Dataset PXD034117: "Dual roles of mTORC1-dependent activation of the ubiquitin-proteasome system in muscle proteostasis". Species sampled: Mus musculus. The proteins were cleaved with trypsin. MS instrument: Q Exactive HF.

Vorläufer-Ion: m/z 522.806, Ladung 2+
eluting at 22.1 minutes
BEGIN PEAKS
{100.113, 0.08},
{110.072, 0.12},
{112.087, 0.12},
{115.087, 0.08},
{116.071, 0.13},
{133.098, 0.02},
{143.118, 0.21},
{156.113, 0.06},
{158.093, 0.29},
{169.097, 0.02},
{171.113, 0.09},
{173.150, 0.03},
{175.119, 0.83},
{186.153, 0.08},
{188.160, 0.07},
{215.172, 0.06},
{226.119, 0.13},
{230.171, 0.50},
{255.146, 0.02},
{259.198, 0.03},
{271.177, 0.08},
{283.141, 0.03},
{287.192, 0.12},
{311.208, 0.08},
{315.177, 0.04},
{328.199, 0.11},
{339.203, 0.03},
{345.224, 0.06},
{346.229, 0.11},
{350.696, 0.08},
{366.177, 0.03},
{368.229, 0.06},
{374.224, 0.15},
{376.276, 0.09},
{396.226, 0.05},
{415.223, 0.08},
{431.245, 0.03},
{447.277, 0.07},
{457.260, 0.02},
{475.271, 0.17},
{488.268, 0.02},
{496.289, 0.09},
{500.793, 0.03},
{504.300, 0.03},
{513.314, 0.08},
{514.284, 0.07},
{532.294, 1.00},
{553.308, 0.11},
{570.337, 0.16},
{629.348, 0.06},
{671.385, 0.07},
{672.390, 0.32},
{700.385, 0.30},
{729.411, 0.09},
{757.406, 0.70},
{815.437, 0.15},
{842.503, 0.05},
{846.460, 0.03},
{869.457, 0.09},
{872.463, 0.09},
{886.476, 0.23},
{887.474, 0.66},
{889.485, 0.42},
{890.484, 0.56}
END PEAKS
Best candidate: [TMT6plex]-GSTGPAGIR
Confidence: very strong
Other possibilities: n/a
Formula: C41[13C]4H78N13[15N]O14
Calculated mass: 1043.5926 Da
Matched intensity: 62%
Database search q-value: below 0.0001
From protein: Collagen alpha-2(I) chain (Col1a2, Q01149)
Observed mass: 1043.597 Da
Peak labels: R-NH3 immonium 112.09 | internal GI-CO 143.12 | y1-NH3 158.09 | internal PA 169.10 | internal GI 171.11 | y1 175.12 | internal GPA 226.12 | whole tag 230.17 | a1 259.20 | y2-NH3 271.18 | internal GPAG 283.14 | b1 287.19 | y3-NH3 328.20 | internal PAGI 339.20 | y3 345.22 | a2 346.23 | b2 374.22 | a3 447.28 | b3-H2O 457.26 | b3 475.27 | y5-NH3 496.29 | a4 504.30 | y5 513.31 | b4 532.29 | y6-NH3 553.31 | y6 570.34 | b5 629.35 | y7 671.39 | a6 672.39 | b6 700.39 | a7 729.41 | b7 757.41